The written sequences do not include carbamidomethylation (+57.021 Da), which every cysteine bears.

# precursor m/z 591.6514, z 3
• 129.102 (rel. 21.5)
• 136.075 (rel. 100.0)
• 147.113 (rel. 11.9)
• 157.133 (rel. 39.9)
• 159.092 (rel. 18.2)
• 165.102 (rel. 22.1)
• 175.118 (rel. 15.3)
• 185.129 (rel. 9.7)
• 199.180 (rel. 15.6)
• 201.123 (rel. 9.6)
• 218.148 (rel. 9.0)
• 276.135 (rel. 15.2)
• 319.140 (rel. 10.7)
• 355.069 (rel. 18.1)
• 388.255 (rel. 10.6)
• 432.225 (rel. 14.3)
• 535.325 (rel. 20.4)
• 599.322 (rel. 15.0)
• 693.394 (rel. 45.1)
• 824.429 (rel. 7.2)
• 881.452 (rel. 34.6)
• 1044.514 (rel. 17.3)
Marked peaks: y1-H2O = 129.102, Y immonium = 136.075, y1 = 147.113, a2 = 157.133, b2 = 185.129, y2-NH3 = 201.123, y2 = 218.148, int. AFG = 276.135, int. NFG = 319.140, y4 = 388.255, y9-H2O++ = 432.225, y5 = 535.325, b6-NH3 = 599.322, y7 = 693.394, y8 = 824.429, y9 = 881.452, y10 = 1044.514
What it could be:
  AINFGLIYGMSAFGLAK (99%)
Molecular formula: C84H129N19O21S
Calculated monoisotopic mass: 1771.9331 Da
Mass error: -0.4 ppm
Matched intensity: 81%
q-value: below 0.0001
Neutral mass: 1771.932 Da

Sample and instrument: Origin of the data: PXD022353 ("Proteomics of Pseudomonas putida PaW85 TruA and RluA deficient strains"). The sample was obtained from Pseudomonas putida KT2440. Sample conditions: strain: PaW85 (KT2440 isogenic); material: whole cells; genotype: wild type; medium: M9 glucose + casamino acids; time: mid-log phase. Digestion of the proteins employed trypsin. Instrument used: LTQ Orbitrap XL.